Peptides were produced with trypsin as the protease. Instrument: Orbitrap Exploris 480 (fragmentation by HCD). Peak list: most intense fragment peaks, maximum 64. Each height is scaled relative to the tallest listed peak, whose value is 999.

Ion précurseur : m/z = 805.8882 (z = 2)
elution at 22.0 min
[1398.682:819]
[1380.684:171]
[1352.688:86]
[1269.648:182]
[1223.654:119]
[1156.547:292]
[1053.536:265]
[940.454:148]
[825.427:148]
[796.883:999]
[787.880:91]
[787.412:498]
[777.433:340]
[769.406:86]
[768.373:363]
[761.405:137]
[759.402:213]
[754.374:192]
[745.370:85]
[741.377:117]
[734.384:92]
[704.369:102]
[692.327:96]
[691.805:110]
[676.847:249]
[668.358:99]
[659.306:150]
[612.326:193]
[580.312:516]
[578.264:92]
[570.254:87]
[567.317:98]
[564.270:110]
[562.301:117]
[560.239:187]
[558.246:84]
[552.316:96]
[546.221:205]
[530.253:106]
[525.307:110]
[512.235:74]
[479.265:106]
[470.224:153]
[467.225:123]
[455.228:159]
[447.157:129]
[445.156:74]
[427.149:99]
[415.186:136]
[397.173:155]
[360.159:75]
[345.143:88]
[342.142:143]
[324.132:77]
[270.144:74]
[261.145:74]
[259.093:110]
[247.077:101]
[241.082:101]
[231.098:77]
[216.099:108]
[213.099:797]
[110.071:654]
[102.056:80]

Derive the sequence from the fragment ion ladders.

The uncharged mass of the precursor at m/z 805.8882 (2+) is 1609.762 Da.

y ladder (C-terminus first), start = water + proton (19.018):
y2 213.099: +194.081 = perhaps G + H (order unknown)
y3 342.142: +129.043 = E
y4 455.228: +113.086 = L/I
y5 570.254: +115.026 = D
y7 825.427: +255.173 = perhaps R + V (order unknown)
y8 940.454: +115.027 = D
y9 1053.536: +113.082 = L/I
y11 1223.654: +170.118 = perhaps A + V, or G + L/I (order unknown)
y12 1352.688: +129.034 = E
Beyond the last y ion, up to the whole peptide (MH+): 258.08 = a gap consistent with E + E

b ladder, read from the N-terminal end, beginning with a proton (1.007):
b2 259.093: +258.086 = a gap consistent with E + E
b 445.156: +186.063 = perhaps W, or A + D, or E + G (order unknown)
b 558.246: +113.090 = L/I
b 1156.547: +598.301 = an unresolved gap
b 1269.648: +113.101 = L/I
b 1398.682: +129.034 = E
MH+ less water exceeds the last b ion by 194.08, corresponding to perhaps G + H (order unknown)

Given the precursor mass, the b ion at 445.156 and the y ion at 1223.654 break bonds that are 57.03 apart: G

Together the steps give <gap 258.086>EGLLD<gap 255.173>DLE<gap 194.081>, with each open stretch written as its mass. I and L are not distinguished.

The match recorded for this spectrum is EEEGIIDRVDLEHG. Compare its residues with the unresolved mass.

EE weighs 258.085, for the gap of 258.086.
RV weighs 255.170, for the gap of 255.173.
HG weighs 194.080, for the gap of 194.081.
Its calculated mass is 1609.758 Da, and the precursor gives 1609.762.

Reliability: 0.99
Fragment matches: 796.883 precursor-H2O(2+), 1398.682 b12, 213.099 y2, 110.071 immonium H, 768.373 b13(2+), 1156.547 b10, 1053.536 y9, 676.847 y12(2+), 612.326 y11(2+), 1269.648 b11, 1380.684 b12-H2O, 455.228 y4, 825.427 y7, 940.454 y8, 342.142 y3, 1223.654 y11, 741.377 y13(2+), 259.093 b2, 241.082 b2-H2O, 427.149 b4-H2O, 570.254 y5, 1352.688 y12, 558.246 b5, 102.056 a1, 231.098 a2, 324.132 y3-H2O, 445.156 b4